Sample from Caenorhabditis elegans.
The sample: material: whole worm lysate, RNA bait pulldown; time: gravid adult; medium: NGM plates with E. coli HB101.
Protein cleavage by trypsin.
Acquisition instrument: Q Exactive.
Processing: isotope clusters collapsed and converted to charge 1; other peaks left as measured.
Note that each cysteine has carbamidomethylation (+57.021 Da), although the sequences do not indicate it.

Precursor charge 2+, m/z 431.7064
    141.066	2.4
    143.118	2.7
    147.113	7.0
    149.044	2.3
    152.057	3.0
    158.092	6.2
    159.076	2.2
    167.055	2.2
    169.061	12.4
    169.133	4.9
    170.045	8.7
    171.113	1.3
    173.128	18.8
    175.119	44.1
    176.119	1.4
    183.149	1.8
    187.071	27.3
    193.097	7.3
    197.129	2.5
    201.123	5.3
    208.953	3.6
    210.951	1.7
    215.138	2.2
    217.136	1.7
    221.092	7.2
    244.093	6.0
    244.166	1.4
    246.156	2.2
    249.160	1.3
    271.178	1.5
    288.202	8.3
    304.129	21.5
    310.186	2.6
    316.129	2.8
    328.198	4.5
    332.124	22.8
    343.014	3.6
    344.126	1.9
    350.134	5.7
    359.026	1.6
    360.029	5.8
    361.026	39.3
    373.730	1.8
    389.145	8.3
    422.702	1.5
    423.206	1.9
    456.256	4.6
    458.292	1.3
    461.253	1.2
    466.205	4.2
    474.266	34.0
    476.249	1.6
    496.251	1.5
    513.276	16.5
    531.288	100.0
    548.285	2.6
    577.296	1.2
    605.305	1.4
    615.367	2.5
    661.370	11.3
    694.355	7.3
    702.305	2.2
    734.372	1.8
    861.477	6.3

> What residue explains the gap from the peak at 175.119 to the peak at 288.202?
That is a gap of 113.083, so it matches leucine or isoleucine (L/I) (residue mass 113.084).

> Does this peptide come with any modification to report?
Yes, modified as follows: cyclisation to pyroglutamate on the N-terminus.

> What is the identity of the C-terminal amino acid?
Residue: arginine (R).

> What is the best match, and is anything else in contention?
[-17.0265]-QGYGEGIR
Confidence in the match: secure

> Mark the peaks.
[(141.066, "a2"), (143.118, "GI-CO internal"), (158.092, "y1-NH3"), (159.076, "GE-CO internal"), (169.061, "b2"), (171.113, "GI internal"), (175.119, "y1"), (187.071, "GE internal"), (193.097, "GY-CO internal"), (221.092, "GY internal"), (244.093, "GEG internal"), (271.178, "y2-NH3"), (288.202, "y2"), (304.129, "a3"), (328.198, "y3-NH3"), (332.124, "b3"), (350.134, "YGE internal"), (389.145, "b4"), (422.702, "precursor-H2O^2"), (456.256, "y4-H2O"), (474.266, "y4"), (513.276, "y5-H2O"), (531.288, "y5"), (694.355, "y6")]

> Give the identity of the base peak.
m/z 531.288 = y5; the last 5 residues (GEGIR), charge 1+.

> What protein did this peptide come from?
Small COPII coat GTPase SAR1 (sar-1, Q23445), residues 180 to 187.

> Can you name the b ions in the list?
b2, b3 and b4.